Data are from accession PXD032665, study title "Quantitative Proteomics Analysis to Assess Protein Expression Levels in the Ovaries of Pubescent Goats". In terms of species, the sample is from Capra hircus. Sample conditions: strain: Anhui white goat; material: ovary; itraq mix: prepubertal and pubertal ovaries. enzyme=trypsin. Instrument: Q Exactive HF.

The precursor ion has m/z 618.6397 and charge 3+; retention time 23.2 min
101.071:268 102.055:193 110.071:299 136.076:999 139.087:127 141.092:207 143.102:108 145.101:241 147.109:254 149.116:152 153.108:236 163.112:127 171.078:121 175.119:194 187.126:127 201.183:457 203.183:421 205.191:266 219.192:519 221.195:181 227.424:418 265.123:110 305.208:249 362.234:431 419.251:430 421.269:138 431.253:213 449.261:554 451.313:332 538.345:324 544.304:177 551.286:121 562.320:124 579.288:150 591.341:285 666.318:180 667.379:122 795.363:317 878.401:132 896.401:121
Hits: {"(itraq8)-NC(cam)SETQYESK(itraq8)": "99%"}
Mods: an iTRAQ 8-plex tag on the N-terminus, carbamidomethylation on C2 and an iTRAQ 8-plex tag on K10
Calculated monoisotopic mass: 1852.9087 Da
Error: -6.1 ppm
Intensity explained: 38%
Protein: Tyrosine 3-monooxygenase/tryptophan 5-monooxygenase activation protein gamma (YWHAG, A0A452G3B3)
Residues: 111-120
Protein's organism: Capra hircus
Stretches of unproven order: Q6-Y7
Annotation:
101.071 268 imm Q
102.055 193 imm E
110.071 299 none
136.076 999 imm Y
139.087 127 none
141.092 207 none
143.102 108 none
145.101 241 none
147.109 254 none
149.116 152 none
153.108 236 none
163.112 127 none
171.078 121 none
175.119 194 none
187.126 127 none
201.183 457 none
203.183 421 none
205.191 266 none
219.192 519 none
221.195 181 none
227.424 418 none
265.123 110 none
305.208 249 cleaved tag
362.234 431 none
419.251 430 b_1
421.269 138 none
431.253 213 none
449.261 554 none
451.313 332 y_1
538.345 324 y_2
544.304 177 none
551.286 121 a_2
562.320 124 none
579.288 150 b_2
591.341 285 none
666.318 180 b_3
667.379 122 y_3
795.363 317 b_4
878.401 132 b_5-H2O
896.401 121 b_5